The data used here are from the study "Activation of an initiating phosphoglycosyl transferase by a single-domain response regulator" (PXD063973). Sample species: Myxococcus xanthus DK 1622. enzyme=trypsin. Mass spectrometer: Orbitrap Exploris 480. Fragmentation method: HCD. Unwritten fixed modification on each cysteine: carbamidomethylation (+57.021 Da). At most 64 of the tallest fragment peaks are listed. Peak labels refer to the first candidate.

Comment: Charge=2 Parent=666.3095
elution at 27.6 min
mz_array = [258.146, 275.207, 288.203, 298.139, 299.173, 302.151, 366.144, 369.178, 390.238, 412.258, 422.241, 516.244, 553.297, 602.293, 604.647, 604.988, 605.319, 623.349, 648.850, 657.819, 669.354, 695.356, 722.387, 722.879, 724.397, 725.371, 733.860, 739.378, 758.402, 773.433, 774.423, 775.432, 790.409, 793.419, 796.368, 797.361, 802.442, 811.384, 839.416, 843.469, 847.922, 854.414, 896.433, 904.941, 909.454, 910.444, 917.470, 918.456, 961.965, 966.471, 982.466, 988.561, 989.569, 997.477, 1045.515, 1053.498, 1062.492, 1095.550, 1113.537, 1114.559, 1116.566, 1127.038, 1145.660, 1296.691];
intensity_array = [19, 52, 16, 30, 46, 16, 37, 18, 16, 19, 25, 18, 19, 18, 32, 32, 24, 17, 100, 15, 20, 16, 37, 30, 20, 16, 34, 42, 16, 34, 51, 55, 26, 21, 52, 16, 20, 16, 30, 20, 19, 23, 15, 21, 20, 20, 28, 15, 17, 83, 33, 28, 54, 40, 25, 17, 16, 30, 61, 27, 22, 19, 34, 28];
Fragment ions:
| m/z | ion |
|---|---|
| 422.241 | y3+ +FQK |
| 796.368 | y6+ +MNE |
| 909.454 | y7+ +I |
| 966.471 | y8+ +G |
| 1113.537 | y9+ +F |
| 366.144 | b3+ +M(+15.99)AF |
| 258.146 | y2-NH3+ |
| 302.151 | b3-CH4SO+ |
What it could be: {"M(+15.99)AFGIMNEFQK": "almost certain, 99%"}
PTMs: oxidation on M1
Theoretical neutral mass: 1330.6050 Da
Precursor error: -0.4 ppm
Taxon: Myxococcus xanthus
Observed mass: 1330.604 Da
Stretches of unproven order: M1-A2, M6-E8, F9-K11
Probable co-eluting peptide: VQALEEANNDLENKIQDWYDKK (4+), giving y2+ 275.207, b3+ 299.173, y3+ 390.238, b4+ 412.258, y4+ 553.297, y5+ 739.378, y7+ 982.466, y8+ 1095.550